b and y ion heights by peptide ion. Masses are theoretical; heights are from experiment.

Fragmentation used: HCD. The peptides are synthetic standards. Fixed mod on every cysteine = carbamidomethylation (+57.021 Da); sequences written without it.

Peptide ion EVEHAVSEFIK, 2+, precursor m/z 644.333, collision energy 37
<pre>
147.113	9999 y(1)
229.118	2116 b(2)
260.197	4170 y(2)
358.161	162 b(3)
407.265	2568 y(3)
441.204	128 b(8)^2+
465.756	4148 y(8)^2+
495.220	3208 b(4)
530.277	759 y(9)^2+
536.308	1028 y(4)
566.257	6401 b(5)
579.811	279 y(10)^2+
623.340	3420 y(5)
665.325	4370 b(6)
722.408	3781 y(6)
752.357	1393 b(7)
793.445	6293 y(7)
881.400	4043 b(8)
930.504	1908 y(8)
1028.468	1996 b(9)
1059.547	1065 y(9)
1141.552	125 b(10)
</pre>

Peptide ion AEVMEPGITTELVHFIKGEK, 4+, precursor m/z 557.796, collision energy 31
<pre>
147.113	2968 y(1)
201.087	5678 b(2)
300.155	2134 b(3)
333.177	880 y(3)
429.745	1025 y(7)^2+
431.196	754 b(4)
434.247	473 y(11)^3+
461.272	849 y(4)
467.929	386 y(12)^3+
535.821	879 y(9)^2+
556.982	4235 y(15)^3+
560.238	1866 b(5)
574.356	511 y(5)
600.343	3176 y(10)^2+
650.867	3620 y(11)^2+
701.390	9999 y(12)^2+
714.313	2771 b(7)
721.424	1506 y(6)
757.932	1035 y(13)^2+
786.443	1771 y(14)^2+
834.970	4995 y(15)^2+
858.483	1979 y(7)
899.491	535 y(16)^2+
957.552	1067 y(8)
</pre>

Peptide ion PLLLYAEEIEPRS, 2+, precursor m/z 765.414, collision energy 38
<pre>
211.144	9999 b(2)
262.151	61 y(2)
324.228	5439 b(3)
359.204	5947 y(3)
437.312	726 b(4)
488.246	409 y(4)
600.376	118 b(5)
601.330	1095 y(5)
671.413	49 b(6)
730.373	985 y(6)
800.455	34 b(7)
859.416	989 y(7)
929.498	56 b(8)
930.453	2458 y(8)
1093.516	3464 y(9)
1206.600	2031 y(10)
1319.684	1528 y(11)
1432.768	356 y(12)
</pre>

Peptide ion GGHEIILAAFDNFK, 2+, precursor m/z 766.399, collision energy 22
<pre>
147.113	830 y(1)
252.109	3703 b(3)
294.181	724 y(2)
381.152	7743 b(4)
408.224	1593 y(3)
494.236	9999 b(5)
523.251	1611 y(4)
562.790	109 b(11)^2+
607.320	8134 b(6)
619.812	112 b(12)^2+
670.320	3254 y(5)
693.346	497 b(13)^2+
709.377	7070 y(12)^2+
720.404	6825 b(7)
737.888	563 y(13)^2+
741.357	6020 y(6)
791.441	5546 b(8)
812.394	7821 y(7)
862.478	2676 b(9)
925.478	7353 y(8)
1009.547	884 b(10)
1038.562	7392 y(9)
1124.573	757 b(11)
1151.646	3772 y(10)
1238.616	353 b(12)
1280.688	2279 y(11)
1385.685	458 b(13)
</pre>

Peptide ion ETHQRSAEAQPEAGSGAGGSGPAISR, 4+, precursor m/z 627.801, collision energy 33
<pre>
175.119	651 y(1)
231.098	97 b(2)
262.151	2793 y(2)
272.166	4658 y(5)^2+
300.677	1645 y(6)^2+
344.193	487 y(7)^2+
368.156	301 b(3)
375.235	1632 y(3)
380.179	186 b(10)^3+
401.214	261 y(9)^2+
412.530	154 b(11)^3+
436.733	151 y(10)^2+
446.272	2091 y(4)
455.544	965 b(12)^3+
465.244	303 y(11)^2+
470.218	881 b(8)^2+
479.224	793 b(13)^3+
496.215	271 b(4)
498.231	569 b(14)^3+
505.736	1572 b(9)^2+
543.325	7338 y(5)
546.249	176 b(16)^3+
569.765	9999 b(10)^2+
600.346	6415 y(6)
618.292	551 b(11)^2+
652.316	283 b(5)
682.813	4870 b(12)^2+
685.837	316 y(16)^2+
687.378	2944 y(7)
718.332	2058 b(13)^2+
739.348	319 b(6)
744.400	3960 y(8)
746.842	1738 b(14)^2+
790.358	793 b(15)^2+
801.421	9398 y(9)
818.869	2425 b(16)^2+
854.388	729 b(17)^2+
872.458	1062 y(10)
882.898	323 b(18)^2+
929.480	989 y(11)
939.428	760 b(8)
983.436	227 b(21)^2+
1010.465	1489 b(9)
1016.512	305 y(12)
1073.533	273 y(13)
1138.524	5761 b(10)
1144.571	202 y(14)
1364.619	168 b(12)
</pre>